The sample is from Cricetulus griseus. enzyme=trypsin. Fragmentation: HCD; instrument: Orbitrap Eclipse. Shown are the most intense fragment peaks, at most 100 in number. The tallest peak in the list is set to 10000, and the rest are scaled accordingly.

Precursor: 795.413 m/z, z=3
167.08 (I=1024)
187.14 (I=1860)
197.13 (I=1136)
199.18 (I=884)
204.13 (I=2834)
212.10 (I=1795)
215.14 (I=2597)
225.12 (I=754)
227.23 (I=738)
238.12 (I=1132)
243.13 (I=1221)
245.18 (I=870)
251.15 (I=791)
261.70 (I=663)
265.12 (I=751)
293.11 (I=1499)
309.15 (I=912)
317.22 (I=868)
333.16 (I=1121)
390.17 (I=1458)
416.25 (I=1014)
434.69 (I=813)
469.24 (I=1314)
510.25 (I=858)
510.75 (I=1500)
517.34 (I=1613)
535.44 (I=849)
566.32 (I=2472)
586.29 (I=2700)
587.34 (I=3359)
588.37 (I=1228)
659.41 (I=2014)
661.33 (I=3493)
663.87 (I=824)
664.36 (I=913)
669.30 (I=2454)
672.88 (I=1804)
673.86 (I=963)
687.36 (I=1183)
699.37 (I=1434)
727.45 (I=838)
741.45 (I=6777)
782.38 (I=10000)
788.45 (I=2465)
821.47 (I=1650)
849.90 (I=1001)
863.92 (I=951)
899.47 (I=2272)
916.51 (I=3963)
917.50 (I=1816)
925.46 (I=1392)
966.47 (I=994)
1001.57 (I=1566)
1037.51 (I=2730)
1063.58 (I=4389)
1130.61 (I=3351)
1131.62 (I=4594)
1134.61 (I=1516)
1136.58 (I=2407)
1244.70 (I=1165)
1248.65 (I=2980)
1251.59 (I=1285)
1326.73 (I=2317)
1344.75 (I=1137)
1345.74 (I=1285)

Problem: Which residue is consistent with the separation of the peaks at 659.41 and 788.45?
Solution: Taking the difference yields 129.04, in agreement with glutamate (E), residue mass 129.04.

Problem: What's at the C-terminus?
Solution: K, lysine.

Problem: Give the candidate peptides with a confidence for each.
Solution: HLVM[+15.9949]GDIPSAVNAFQEAASLLGK
Probability correct: 0.99
Lower-ranked matches: none

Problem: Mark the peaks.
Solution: 204.13 -> y2, 251.15 -> b2, 317.22 -> y3, 469.24 -> int. PSAVN, 510.25 -> b10-H2O^2+, 517.34 -> y5, 588.37 -> y6, 659.41 -> y7, 661.33 -> b13^2+, 669.30 -> b6, 782.38 -> b7, 788.45 -> y8, 899.47 -> y9-NH3, 916.51 -> y9, 925.46 -> b18-H2O^2+, 966.47 -> b9, 1037.51 -> b10, 1063.58 -> y10, 1134.61 -> y11, 1136.58 -> b11, 1248.65 -> y12